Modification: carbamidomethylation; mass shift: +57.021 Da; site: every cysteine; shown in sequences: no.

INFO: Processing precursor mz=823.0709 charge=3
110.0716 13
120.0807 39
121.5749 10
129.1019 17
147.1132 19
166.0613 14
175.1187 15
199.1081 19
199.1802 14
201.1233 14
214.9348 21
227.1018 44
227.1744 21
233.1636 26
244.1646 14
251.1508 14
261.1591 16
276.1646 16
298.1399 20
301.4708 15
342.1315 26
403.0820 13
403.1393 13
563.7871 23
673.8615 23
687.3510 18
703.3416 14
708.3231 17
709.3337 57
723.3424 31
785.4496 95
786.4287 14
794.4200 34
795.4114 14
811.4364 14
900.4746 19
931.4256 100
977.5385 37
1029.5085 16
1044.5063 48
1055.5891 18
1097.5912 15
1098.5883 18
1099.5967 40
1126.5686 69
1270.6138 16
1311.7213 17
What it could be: {"GRSELCLDLPEAPEDPVALETR": "90%"}
PTMs: only the fixed ones; Elemental formula: C104H171N29O38S; Precursor error: -6.1 ppm; Share of listed intensity explained: 38%; Cleavages seen: 9 of 21
Fragment assignments:
- 175.1187: y1 +R
- 276.1646: y2 +T
- 785.4496: y7
- 900.4746: y8 +D
- 1029.5085: y9 +E
- 1126.5686: y10 +P
- 563.7871: y10(2+)
- 931.4256: b8
- 1044.5063: b9 +L
- 1270.6138: b11 +PE
- 703.3416: y13-H2O(2+)
- 298.1399: int. PEA

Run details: The analysed material came from Sus scrofa domesticus. Digestion was done with trypsin. The instrument was Q Exactive HF, and the fragmentation method was HCD.